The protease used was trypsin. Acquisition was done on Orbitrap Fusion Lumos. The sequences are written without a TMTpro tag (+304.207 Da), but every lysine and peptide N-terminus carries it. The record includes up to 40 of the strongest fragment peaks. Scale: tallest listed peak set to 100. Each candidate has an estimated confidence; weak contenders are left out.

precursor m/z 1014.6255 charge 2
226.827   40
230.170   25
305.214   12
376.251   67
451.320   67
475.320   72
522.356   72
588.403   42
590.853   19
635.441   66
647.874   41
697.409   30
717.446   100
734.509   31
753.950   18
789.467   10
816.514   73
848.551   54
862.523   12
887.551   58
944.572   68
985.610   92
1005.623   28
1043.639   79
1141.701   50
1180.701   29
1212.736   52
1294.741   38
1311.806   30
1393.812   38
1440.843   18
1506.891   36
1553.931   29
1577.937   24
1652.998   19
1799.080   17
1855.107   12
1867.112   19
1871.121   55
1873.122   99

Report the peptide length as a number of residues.
It contains 14 residues.

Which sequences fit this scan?
AVLEVAGVHNVLAK (very strong, 99%)

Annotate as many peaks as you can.
| m/z | ion |
|---|---|
| 305.214 | intact tag |
| 376.251 | b1 |
| 451.320 | y1 |
| 475.320 | b2 |
| 522.356 | y2 |
| 588.403 | b3 |
| 590.853 | b9²⁺ |
| 635.441 | y3 |
| 647.874 | b10²⁺ |
| 697.409 | b11²⁺ |
| 717.446 | b4 |
| 734.509 | y4 |
| 753.950 | b12²⁺ |
| 789.467 | b13²⁺ |
| 816.514 | b5 |
| 848.551 | y5 |
| 887.551 | b6 |
| 944.572 | b7 |
| 985.610 | y6 |
| 1005.623 | parent-H2O²⁺ |
| 1043.639 | b8 |
| 1141.701 | y8 |
| 1180.701 | b9 |
| 1212.736 | y9 |
| 1294.741 | b10 |
| 1311.806 | y10 |
| 1393.812 | b11 |
| 1440.843 | y11 |
| 1506.891 | b12 |
| 1553.931 | y12 |
| 1577.937 | b13 |
| 1652.998 | y13 |

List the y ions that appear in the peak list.
y1, y2, y3, y4, y5, y6, y8, y9, y10, y11, y12 and y13.

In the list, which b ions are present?
b1, b2, b3, b4, b5, b6, b7, b8, b9, b10, b11, b12 and b13.

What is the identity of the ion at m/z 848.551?
m/z 848.551 is due to y5, that is, the last 5 residues (NVLAK), charge 1+.